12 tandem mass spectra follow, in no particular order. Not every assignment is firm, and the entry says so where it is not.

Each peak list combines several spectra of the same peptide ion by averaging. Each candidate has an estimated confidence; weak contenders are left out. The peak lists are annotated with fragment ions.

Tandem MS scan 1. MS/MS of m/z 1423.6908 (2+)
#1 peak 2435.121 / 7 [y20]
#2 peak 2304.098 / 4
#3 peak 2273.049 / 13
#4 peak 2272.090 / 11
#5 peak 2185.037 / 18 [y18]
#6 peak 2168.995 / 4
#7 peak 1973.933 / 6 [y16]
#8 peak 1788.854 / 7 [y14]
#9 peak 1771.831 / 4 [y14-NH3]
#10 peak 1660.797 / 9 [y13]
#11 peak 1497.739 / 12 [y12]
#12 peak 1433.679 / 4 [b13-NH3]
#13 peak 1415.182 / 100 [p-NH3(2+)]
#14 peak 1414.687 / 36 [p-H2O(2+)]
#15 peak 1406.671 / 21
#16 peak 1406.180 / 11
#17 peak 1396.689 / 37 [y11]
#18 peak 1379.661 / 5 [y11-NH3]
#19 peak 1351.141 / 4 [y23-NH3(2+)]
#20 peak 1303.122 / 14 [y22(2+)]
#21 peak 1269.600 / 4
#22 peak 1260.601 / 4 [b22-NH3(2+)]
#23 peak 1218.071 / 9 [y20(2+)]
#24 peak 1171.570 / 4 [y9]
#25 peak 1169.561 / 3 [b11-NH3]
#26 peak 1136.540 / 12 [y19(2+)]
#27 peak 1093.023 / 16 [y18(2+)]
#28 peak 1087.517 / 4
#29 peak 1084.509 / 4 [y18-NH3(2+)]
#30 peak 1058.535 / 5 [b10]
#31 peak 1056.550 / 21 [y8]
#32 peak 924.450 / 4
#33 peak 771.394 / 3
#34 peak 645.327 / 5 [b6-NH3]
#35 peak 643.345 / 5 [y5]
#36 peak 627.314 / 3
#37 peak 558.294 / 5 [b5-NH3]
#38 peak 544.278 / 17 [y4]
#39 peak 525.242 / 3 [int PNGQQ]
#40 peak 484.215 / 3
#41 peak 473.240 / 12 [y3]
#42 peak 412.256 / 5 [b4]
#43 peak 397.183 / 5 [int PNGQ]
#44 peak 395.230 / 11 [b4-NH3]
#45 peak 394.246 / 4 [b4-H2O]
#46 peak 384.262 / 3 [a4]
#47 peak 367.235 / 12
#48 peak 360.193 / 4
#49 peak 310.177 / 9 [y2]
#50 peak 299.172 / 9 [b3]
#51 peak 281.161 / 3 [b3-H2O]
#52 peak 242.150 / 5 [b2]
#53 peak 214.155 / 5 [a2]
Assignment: QIGIYSPNGQQYTPQDREQVAYYK (confident)
Protein: Pyruvate dehydrogenase E1 component (aceE, P0AFG8)
Position in protein: 535-558

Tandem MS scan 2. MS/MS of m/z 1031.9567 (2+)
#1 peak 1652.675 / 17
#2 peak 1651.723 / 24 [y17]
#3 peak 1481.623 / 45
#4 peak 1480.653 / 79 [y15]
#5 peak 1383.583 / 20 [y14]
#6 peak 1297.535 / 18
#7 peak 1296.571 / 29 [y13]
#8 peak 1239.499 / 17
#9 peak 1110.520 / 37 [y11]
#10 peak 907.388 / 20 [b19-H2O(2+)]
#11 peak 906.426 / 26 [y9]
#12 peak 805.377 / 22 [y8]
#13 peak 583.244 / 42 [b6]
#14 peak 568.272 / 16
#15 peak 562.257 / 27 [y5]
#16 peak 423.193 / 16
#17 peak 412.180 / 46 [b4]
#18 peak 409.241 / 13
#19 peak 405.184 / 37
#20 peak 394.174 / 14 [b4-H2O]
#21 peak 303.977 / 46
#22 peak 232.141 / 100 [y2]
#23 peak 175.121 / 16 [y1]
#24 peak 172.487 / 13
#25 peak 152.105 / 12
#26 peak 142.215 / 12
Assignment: Q(-17.03)GKN(+0.98)GNPSGEGFTSGVTNN(+0.98)GR (leaning); Q(-17.03)GKNGN(+0.98)PSGEGFTSGVTNN(+0.98)GR (doubtful)
These differ only in where the modification sits.
Protein: Outer membrane porin C (ompC, P06996)
Position in protein: 171-191

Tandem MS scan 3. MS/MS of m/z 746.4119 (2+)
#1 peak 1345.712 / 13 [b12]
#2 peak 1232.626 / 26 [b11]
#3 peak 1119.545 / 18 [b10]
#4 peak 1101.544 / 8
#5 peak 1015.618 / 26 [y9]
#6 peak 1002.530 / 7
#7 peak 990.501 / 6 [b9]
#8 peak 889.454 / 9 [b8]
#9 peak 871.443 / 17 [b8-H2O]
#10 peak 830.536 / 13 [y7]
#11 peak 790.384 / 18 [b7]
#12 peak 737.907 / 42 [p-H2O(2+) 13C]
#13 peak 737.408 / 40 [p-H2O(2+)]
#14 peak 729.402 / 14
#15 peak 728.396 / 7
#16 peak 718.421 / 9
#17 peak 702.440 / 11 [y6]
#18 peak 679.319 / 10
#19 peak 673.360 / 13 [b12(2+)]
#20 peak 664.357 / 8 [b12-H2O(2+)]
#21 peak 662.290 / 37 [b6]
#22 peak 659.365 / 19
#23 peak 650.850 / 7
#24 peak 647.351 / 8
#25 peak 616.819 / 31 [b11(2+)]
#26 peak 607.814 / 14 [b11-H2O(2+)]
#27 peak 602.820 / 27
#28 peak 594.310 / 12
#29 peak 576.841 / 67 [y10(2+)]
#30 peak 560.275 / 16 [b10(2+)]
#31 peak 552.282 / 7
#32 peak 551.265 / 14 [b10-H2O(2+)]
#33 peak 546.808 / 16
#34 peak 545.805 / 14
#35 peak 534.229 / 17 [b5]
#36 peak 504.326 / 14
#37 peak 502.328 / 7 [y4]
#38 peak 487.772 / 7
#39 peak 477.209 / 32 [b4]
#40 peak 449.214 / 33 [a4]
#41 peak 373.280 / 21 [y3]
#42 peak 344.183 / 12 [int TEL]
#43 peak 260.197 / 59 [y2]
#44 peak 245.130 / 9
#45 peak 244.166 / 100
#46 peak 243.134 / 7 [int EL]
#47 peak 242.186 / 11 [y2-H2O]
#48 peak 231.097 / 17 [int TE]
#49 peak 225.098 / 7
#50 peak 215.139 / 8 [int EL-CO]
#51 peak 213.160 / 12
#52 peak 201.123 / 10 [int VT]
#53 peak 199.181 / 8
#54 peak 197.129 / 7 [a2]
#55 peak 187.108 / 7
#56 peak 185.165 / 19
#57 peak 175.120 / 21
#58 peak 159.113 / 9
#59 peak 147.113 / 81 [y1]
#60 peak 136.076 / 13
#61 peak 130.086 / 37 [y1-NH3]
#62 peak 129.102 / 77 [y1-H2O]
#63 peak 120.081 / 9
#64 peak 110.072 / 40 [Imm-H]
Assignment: Q(-17.03)LDHGQKVTELLK (confident)
Protein: ATP synthase subunit alpha (atpA, P0ABB0)
Position in protein: 420-432

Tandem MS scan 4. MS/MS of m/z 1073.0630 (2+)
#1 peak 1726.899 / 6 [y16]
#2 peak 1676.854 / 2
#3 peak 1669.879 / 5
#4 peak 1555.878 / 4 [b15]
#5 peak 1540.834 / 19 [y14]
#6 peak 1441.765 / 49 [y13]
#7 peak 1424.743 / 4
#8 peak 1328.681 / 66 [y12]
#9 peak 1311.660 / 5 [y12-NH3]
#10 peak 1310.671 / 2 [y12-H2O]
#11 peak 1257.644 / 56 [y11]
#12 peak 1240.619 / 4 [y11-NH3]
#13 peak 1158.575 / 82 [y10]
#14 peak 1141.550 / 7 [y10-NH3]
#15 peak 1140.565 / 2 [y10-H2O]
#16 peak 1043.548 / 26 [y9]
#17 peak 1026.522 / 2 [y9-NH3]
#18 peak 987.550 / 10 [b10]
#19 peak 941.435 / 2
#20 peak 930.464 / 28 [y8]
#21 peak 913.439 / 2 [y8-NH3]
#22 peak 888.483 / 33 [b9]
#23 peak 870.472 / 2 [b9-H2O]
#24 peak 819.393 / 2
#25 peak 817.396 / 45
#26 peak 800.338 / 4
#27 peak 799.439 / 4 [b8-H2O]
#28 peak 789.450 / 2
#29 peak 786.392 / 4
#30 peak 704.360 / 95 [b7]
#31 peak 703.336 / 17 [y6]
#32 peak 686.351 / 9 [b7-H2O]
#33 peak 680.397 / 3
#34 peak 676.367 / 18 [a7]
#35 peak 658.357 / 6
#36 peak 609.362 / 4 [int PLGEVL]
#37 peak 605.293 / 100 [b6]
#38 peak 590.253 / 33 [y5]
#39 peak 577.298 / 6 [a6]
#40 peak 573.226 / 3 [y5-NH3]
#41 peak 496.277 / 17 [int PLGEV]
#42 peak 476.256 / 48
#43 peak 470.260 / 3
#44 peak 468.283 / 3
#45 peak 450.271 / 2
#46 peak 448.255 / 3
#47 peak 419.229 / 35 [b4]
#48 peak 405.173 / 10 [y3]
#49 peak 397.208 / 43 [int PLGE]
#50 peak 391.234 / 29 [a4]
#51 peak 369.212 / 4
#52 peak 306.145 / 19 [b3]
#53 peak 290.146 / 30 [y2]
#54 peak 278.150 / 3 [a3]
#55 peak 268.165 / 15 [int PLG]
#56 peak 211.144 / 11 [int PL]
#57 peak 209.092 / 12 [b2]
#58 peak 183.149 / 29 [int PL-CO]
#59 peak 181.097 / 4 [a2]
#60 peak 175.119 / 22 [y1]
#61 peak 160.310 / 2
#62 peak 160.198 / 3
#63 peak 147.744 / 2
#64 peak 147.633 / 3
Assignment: Q(-17.03)PPLGEVLAVDLLNLNADDR (confident)
Protein: Hydrogenase-1 operon protein HyaF (hyaF, P19932)
Position in protein: 64-83

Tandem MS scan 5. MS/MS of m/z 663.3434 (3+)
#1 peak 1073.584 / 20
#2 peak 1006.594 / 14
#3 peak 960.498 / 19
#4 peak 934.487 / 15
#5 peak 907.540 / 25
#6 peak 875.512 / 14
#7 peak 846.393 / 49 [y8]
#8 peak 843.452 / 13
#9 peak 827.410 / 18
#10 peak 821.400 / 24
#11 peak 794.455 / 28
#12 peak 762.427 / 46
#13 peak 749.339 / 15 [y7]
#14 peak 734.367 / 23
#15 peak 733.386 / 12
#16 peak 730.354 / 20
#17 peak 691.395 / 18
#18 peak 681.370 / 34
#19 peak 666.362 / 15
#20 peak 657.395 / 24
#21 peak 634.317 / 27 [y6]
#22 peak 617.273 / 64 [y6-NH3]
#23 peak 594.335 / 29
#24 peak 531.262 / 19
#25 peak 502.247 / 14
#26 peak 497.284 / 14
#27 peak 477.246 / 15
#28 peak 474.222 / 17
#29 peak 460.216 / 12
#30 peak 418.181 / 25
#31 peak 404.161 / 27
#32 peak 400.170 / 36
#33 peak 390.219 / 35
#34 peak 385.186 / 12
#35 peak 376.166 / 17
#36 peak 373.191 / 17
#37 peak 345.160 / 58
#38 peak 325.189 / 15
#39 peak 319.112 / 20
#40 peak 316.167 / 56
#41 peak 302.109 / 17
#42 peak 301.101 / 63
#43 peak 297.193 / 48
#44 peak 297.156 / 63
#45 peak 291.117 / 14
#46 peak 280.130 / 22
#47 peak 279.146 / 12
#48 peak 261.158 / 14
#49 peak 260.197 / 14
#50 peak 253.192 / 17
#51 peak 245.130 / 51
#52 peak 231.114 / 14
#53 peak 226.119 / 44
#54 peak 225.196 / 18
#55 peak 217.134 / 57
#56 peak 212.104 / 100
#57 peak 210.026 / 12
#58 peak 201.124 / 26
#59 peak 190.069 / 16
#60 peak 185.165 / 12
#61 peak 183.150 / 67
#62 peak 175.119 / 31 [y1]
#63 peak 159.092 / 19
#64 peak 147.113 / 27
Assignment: QLAFN(+0.98)MLPLLPDSEGSVR (tentative); FPEKGKTYSINEGNYIK (doubtful)
More than one peptide fits the precursor and some of the fragments.

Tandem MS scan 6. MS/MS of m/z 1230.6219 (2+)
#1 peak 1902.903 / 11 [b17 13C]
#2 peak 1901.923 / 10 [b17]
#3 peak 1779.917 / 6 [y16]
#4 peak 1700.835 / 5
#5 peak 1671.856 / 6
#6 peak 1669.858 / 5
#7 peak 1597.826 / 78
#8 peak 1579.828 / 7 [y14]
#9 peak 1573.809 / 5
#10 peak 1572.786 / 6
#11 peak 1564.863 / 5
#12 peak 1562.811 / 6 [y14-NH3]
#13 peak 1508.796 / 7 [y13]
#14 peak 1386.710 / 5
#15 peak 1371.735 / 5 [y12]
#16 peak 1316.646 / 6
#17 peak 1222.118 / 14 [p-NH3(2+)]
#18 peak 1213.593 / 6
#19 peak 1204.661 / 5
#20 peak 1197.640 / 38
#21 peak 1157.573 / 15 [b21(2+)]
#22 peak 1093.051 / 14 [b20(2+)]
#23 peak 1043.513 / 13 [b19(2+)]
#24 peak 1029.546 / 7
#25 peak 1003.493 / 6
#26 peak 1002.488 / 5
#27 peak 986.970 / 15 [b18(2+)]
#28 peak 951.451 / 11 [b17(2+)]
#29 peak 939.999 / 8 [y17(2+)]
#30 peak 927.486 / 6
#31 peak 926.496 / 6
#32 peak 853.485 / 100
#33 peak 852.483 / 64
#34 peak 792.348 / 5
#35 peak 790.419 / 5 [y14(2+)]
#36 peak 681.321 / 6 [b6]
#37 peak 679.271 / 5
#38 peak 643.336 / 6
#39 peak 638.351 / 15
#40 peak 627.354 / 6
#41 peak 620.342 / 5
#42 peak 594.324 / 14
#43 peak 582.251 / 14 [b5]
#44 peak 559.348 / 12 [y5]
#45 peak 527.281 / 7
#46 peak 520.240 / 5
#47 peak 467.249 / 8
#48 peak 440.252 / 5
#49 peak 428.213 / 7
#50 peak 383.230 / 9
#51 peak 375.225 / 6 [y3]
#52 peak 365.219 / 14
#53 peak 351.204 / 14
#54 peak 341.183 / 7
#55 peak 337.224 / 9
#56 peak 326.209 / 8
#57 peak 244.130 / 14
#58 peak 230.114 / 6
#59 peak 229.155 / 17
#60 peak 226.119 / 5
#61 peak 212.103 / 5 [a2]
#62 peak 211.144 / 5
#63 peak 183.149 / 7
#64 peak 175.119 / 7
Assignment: Q(-17.03)QLNDVAEAHELLRDADALVEK (fairly confident)
Protein: Probable pyruvate-flavodoxin oxidoreductase (ydbK, P52647)
Position in protein: 934-955

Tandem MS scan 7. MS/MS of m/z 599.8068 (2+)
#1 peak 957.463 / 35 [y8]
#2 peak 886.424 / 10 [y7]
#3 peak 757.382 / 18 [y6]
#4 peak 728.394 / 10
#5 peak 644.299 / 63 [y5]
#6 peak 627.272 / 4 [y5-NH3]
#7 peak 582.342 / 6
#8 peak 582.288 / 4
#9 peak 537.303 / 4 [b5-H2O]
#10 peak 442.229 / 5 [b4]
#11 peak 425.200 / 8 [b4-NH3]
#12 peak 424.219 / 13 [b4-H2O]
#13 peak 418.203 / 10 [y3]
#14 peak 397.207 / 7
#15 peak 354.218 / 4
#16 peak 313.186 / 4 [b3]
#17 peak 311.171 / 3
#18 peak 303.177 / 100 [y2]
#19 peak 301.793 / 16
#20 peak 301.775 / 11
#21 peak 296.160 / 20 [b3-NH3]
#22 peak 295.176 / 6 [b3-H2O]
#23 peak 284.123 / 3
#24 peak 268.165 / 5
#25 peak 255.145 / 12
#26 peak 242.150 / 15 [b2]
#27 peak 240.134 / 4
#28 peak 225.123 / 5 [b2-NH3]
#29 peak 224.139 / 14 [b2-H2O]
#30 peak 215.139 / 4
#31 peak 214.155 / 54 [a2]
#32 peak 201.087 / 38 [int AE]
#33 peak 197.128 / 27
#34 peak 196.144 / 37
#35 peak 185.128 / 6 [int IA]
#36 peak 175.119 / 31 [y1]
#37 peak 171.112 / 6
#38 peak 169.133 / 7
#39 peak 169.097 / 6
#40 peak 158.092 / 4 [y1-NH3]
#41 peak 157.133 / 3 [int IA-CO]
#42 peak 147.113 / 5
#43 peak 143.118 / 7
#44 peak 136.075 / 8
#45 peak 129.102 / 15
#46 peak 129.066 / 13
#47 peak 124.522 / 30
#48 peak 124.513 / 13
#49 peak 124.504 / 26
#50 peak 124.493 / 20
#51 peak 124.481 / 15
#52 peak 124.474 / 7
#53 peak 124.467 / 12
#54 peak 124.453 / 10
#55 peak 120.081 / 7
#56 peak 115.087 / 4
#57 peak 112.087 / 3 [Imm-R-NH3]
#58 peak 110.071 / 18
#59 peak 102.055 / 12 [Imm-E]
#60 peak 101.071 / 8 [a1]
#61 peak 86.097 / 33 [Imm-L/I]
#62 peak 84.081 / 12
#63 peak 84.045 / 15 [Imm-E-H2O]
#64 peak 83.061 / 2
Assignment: QIAELPEN(+0.98)QR (confident)

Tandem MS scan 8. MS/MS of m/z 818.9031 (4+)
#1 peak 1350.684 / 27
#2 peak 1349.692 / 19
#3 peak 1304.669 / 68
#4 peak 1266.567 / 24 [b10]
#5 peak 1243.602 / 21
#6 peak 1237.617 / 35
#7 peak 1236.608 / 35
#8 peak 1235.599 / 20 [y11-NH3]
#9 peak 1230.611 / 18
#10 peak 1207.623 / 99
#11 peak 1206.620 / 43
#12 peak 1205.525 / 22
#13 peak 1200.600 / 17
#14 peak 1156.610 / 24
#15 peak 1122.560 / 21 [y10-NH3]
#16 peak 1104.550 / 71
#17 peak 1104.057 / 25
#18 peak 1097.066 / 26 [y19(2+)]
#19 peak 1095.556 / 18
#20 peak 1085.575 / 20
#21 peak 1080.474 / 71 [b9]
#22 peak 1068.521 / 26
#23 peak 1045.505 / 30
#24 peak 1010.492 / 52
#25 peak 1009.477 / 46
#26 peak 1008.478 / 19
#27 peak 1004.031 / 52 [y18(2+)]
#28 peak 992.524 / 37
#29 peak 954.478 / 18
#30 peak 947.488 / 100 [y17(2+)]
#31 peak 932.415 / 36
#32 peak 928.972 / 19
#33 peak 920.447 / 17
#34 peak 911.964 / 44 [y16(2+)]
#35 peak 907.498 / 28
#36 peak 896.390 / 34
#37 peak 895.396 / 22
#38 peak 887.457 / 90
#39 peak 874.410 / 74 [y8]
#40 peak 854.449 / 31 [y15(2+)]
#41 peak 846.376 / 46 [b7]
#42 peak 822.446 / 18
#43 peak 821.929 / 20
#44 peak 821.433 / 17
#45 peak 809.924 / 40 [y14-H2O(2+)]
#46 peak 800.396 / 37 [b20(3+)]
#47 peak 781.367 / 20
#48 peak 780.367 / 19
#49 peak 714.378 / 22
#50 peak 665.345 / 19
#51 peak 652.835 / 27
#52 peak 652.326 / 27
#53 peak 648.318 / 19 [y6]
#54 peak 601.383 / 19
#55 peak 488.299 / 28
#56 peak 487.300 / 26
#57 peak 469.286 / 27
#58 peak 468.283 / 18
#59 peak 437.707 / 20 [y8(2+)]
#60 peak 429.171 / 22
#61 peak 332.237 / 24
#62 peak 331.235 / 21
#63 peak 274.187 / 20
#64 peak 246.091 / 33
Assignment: QRPDAYDYAWLADALDRLHKPEEAAAMR (fairly confident)
Protein: Protein HemY (hemY, P0ACB7)
Position in protein: 357-384

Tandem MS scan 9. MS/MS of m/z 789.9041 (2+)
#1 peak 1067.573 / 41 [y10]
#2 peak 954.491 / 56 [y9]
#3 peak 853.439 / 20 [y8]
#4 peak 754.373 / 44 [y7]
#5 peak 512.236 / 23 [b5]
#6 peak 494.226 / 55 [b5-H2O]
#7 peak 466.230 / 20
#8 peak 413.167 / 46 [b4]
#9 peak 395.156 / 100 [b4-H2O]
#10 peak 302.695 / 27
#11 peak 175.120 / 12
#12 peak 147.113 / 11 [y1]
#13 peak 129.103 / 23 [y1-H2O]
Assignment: Q(-17.03)EATVITVGGSDYKK (fairly confident)

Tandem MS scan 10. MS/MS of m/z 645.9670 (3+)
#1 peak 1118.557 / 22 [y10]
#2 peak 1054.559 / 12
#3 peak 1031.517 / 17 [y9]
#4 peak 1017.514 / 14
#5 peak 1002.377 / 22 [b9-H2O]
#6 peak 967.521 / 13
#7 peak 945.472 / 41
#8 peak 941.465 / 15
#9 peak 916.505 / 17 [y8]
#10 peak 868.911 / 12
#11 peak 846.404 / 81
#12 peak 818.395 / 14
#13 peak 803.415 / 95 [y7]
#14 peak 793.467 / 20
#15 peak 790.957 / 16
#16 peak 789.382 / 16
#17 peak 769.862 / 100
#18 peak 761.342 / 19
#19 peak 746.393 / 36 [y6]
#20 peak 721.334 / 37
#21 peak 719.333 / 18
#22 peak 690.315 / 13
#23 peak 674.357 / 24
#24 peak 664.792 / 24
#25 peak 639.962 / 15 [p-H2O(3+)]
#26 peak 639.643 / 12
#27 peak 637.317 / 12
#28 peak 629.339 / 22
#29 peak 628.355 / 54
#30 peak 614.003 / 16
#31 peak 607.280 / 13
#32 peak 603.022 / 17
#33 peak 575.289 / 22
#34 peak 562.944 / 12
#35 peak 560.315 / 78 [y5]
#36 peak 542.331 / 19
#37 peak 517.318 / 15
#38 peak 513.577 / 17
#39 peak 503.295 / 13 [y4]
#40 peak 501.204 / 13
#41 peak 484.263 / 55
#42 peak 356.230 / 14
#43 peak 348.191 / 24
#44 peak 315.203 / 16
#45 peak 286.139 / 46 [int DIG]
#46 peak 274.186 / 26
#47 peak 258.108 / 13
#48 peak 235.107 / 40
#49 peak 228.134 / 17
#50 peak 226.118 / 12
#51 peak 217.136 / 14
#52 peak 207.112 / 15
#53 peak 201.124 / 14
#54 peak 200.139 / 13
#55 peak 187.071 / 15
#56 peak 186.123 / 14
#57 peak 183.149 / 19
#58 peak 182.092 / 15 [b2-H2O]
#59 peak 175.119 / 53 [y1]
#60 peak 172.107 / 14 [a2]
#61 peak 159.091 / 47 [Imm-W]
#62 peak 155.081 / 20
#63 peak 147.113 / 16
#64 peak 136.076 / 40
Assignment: QAMEDN(+0.98)KSDIGWGSQIR (confident)
Protein: Peptide chain release factor RF2 (prfB, P07012)
Position in protein: 308-324

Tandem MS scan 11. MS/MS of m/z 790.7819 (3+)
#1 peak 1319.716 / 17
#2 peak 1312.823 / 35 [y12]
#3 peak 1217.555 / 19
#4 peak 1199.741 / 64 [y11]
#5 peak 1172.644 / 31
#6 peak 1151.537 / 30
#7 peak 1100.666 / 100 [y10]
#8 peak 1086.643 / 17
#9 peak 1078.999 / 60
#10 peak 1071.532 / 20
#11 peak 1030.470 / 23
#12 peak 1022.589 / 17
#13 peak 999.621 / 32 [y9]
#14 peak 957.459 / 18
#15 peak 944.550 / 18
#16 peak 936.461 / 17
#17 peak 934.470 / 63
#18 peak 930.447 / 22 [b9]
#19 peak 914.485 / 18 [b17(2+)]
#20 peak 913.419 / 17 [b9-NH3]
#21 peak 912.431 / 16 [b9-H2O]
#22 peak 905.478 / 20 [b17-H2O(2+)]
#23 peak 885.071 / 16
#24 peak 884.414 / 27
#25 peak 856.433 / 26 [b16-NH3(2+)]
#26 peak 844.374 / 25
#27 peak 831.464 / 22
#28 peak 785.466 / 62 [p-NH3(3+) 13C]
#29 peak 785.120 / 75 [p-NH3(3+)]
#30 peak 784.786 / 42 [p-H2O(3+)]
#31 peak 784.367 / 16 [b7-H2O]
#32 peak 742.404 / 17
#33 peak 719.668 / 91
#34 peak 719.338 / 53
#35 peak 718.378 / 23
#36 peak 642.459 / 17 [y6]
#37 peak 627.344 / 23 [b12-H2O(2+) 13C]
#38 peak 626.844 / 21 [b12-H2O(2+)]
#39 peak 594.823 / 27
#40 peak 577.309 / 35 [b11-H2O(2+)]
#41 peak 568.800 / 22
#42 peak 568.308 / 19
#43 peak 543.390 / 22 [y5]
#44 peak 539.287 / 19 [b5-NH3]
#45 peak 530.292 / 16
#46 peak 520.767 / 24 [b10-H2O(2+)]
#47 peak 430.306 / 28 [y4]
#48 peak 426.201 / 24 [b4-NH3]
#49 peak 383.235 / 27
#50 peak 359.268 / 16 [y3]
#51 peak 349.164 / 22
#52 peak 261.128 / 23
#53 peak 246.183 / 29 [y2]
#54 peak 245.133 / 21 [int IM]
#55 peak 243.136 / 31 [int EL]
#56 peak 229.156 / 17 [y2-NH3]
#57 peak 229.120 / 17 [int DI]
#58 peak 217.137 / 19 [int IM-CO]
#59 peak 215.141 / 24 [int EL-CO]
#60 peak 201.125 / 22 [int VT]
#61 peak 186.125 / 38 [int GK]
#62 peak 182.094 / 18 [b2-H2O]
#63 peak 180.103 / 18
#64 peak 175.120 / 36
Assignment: QAKDIMDAGKLVTDELVIALVK (fairly confident)
Protein: Adenylate kinase (adk, P69441)
Position in protein: 48-69

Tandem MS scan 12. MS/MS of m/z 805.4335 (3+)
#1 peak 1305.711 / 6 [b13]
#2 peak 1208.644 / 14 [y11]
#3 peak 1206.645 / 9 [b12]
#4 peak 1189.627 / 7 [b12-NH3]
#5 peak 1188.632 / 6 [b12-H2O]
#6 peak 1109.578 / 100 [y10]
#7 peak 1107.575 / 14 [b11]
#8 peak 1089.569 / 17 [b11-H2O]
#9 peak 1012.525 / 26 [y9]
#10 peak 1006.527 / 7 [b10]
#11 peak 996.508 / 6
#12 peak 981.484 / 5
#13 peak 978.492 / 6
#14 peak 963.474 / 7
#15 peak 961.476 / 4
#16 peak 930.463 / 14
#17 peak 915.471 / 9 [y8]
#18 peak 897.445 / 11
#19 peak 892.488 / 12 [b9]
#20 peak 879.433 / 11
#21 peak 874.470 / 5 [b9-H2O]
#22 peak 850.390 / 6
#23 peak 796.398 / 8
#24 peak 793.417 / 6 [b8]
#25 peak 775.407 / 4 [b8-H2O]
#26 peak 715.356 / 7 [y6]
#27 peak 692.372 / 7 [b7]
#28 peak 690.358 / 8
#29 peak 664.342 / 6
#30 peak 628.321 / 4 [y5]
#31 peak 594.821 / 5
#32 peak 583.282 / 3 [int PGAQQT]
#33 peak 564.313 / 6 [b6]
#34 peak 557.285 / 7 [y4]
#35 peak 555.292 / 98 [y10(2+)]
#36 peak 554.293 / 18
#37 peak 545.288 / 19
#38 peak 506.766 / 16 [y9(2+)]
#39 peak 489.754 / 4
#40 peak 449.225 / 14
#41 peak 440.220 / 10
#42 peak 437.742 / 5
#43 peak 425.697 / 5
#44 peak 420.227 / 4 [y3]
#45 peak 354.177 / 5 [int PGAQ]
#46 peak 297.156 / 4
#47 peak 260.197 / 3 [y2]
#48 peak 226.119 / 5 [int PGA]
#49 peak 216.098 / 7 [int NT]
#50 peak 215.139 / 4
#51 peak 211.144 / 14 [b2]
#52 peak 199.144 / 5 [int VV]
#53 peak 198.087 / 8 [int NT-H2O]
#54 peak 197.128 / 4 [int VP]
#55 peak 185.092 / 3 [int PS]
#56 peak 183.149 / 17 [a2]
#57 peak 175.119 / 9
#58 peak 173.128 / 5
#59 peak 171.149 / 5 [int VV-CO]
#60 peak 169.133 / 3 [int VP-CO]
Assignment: PLPGAQQTVNTVVPPSLSAHC(+57.02)LK (confident)
Protein: Magnesium-transporting ATPase, P-type 1 (mgtA, P0ABB8)
Position in protein: 22-44

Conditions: The sample originates from Escherichia coli. Frag. method: HCD.